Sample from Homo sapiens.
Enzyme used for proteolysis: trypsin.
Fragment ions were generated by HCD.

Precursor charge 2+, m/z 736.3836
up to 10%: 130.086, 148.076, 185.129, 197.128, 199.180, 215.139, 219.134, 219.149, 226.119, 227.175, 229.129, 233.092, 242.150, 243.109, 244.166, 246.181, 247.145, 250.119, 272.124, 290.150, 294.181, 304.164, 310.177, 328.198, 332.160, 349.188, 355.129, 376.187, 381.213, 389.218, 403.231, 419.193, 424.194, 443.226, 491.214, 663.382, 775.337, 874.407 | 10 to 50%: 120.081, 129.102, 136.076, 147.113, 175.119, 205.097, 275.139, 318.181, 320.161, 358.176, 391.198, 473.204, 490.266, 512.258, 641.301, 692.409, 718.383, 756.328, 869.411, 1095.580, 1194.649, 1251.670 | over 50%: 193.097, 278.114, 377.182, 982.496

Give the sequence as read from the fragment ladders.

Since the precursor at m/z 736.3836 has charge 2+, its neutral mass is 1470.753 Da.

y series read C-terminus first; origin at water plus a proton (19.018):
y1 175.119: +156.101 = R
y2 304.164: +129.045 = E
y4 512.258: +208.094 = maybe A + H; order not shown
y5 641.301: +129.043 = E
y6 756.328: +115.027 = D
y7 869.411: +113.083 = L/I
y8 982.496: +113.085 = L/I
y9 1095.580: +113.084 = L/I
y10 1194.649: +99.069 = V
Gap from the last y ion to MH+: 277.11 = maybe N + Y; order not shown

Beginning at a proton (1.007), read the b ions from the N-terminus:
b2 278.114: +277.107 = maybe N + Y; order not shown
b3 377.182: +99.068 = V
b4 490.266: +113.084 = L/I

The steps fix [gap 277.107]VLLLDE[gap 208.094]ER, where a mass stands for residues that they leave open. L = Leu or Ile.

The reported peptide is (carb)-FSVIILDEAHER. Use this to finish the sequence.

277.107: (carb)-FS, 277.106 by calculation
208.094: AH, 208.096 by calculation
The peptide's calculated mass is 1470.747 Da.

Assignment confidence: near certain
Peak identities: 278.114 (b2); 982.496 (y8); 377.182 (b3); 1095.580 (y9); 869.411 (y7); 175.119 (y1); 641.301 (y5); 756.328 (y6); 490.266 (b4); 512.258 (y4); 120.081 (imm(F)); 1194.649 (y10); 250.119 (a2); 349.188 (a3); 424.194 (y3-NH3); 227.175 (internal-II); 304.164 (y2); 199.180 (internal-II-CO)